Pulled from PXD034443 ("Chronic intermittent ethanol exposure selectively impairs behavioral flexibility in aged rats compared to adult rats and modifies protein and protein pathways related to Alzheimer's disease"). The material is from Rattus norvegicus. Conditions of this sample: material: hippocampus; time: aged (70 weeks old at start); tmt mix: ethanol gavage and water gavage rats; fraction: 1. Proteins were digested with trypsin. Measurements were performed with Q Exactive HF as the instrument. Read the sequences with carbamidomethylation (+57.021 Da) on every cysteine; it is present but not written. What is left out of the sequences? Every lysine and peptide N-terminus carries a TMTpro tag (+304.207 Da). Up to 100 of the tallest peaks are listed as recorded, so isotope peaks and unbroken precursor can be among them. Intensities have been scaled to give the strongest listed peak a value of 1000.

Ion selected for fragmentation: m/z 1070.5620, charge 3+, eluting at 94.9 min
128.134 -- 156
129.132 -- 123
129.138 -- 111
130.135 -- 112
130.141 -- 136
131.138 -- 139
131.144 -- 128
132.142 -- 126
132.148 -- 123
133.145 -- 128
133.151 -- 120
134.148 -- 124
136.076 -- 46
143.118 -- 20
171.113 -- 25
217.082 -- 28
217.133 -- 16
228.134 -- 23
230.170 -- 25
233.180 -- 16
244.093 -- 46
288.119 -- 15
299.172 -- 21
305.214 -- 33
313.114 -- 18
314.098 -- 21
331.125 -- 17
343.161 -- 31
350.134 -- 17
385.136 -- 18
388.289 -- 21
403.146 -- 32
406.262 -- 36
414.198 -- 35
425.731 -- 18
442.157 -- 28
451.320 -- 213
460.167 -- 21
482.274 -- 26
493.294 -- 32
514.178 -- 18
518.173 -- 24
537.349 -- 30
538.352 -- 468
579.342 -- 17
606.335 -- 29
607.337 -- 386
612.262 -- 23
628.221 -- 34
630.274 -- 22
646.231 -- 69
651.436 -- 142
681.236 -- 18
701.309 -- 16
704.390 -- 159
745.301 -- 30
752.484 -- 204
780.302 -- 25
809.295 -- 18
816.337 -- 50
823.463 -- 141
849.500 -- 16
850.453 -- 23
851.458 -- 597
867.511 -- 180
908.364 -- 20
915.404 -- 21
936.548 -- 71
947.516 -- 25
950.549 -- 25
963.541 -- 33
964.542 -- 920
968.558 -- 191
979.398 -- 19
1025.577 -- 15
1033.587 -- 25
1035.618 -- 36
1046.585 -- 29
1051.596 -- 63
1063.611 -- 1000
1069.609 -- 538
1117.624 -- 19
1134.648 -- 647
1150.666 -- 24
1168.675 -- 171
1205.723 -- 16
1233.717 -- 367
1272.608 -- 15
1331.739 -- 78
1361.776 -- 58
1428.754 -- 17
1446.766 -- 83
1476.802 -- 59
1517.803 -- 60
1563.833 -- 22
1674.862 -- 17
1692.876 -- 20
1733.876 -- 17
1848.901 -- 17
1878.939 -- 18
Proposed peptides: {"TSNPFLVAVQDSEADYVTTDTLSK": "confident, 99%"}
Modifications: only the fixed ones; Molecular formula: C129[13C]14H227N29[15N]4O49; Monoisotopic mass: 3208.6636 Da; Error: +0.2 ppm; Backbone bonds with an ion: 22 of 23; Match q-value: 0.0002; Observed mass: 3208.664 Da; Order not shown by the fragments: V17-T18
Assignments: {"451.320": "y1+", "538.352": "y2+", "651.436": "y3+", "752.484": "y4+", "867.511": "y5+", "968.558": "y6+", "1168.675": "y8+", "1331.739": "y9+", "1446.766": "y10+", "1517.803": "y11+", "1733.876": "y13+", "1848.901": "y14+", "406.262": "b1+", "493.294": "b2+", "607.337": "b3+", "704.390": "b4+", "851.458": "b5+", "964.542": "b6+", "1063.611": "b7+", "1134.648": "b8+", "1233.717": "b9+", "1361.776": "b10+", "1476.802": "b11+", "1563.833": "b12+", "1692.876": "b13+", "1878.939": "b15+", "849.500": "y5-H2O+", "950.549": "y6-H2O+", "1051.596": "y7-H2O+", "1150.666": "y8-H2O+", "1428.754": "y10-H2O+", "947.516": "b6-NH3+", "1046.585": "b7-NH3+", "1117.624": "b8-NH3+", "1674.862": "b13-H2O+", "579.342": "a3+", "823.463": "a5+", "936.548": "a6+", "1035.618": "a7+", "1205.723": "a9+", "143.118": "int VA-CO", "171.113": "int VA", "217.082": "int SE", "228.134": "int VQ", "244.093": "int QD", "288.119": "int SEA", "299.172": "int AVQ", "313.114": "int QDS-H2O", "331.125": "int QDS", "343.161": "int VQD", "350.134": "int ADY", "403.146": "int DSEA", "414.198": "int AVQD", "460.167": "int QDSE", "136.076": "Imm-Y", "305.214": "whole tag", "128.134": "reporter ion", "129.132": "reporter ion", "129.138": "reporter ion", "130.135": "reporter ion", "130.141": "reporter ion", "131.138": "reporter ion", "131.144": "reporter ion", "132.142": "reporter ion", "132.148": "reporter ion", "133.145": "reporter ion", "133.151": "reporter ion", "134.148": "reporter ion"}